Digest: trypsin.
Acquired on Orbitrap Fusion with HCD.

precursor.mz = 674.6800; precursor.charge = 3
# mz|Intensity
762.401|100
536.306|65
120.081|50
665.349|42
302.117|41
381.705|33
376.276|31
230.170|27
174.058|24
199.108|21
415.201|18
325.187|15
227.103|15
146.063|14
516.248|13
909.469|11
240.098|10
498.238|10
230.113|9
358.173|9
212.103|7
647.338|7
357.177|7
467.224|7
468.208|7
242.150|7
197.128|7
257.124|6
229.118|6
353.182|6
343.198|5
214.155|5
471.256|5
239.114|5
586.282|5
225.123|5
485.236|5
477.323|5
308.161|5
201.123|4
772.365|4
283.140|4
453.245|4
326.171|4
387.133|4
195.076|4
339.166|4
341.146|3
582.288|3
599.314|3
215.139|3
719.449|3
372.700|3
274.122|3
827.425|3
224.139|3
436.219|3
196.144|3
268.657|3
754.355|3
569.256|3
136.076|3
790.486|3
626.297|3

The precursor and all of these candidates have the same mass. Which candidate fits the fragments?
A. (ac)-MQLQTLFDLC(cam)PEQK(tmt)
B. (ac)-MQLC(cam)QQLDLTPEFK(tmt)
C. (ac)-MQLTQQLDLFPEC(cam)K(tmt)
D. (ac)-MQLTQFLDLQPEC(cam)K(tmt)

Candidate C. Count of matched b and y ions: 4 for A, 4 for B, 12 for C and 10 for D.

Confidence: 99%
Fragment assignments:
ion	m/z
y4	762.401
y2	536.306
immonium F	120.081
y3	665.349
b2	302.117
y4^2	381.705
y1	376.276
whole tag	230.170
b1	174.058
int(PE-CO)	199.108
b3	415.201
int(QLT-H2O)	325.187
int(PE)	227.103
a1	146.063
b4	516.248
y5	909.469
b4-H2O	498.238
int(TQ)	230.113
int(TQQ)	358.173
int(TQ-H2O)	212.103
y3-H2O	647.338
int(QLD)	357.177
int(QL)	242.150
int(LT-H2O)	197.128
int(QQ)	257.124
int(LD)	229.118
int(QLT)	343.198
int(QL-CO)	214.155
int(QLTQ)	471.256
int(QQLD)	485.236
int(LD-CO)	201.123
b6	772.365
int(PEC(cam))	387.133
int(LT)	215.139
y4-H2O^2	372.700
a2	274.122
y2^2	268.657
b6-H2O	754.355
b5-H2O	626.297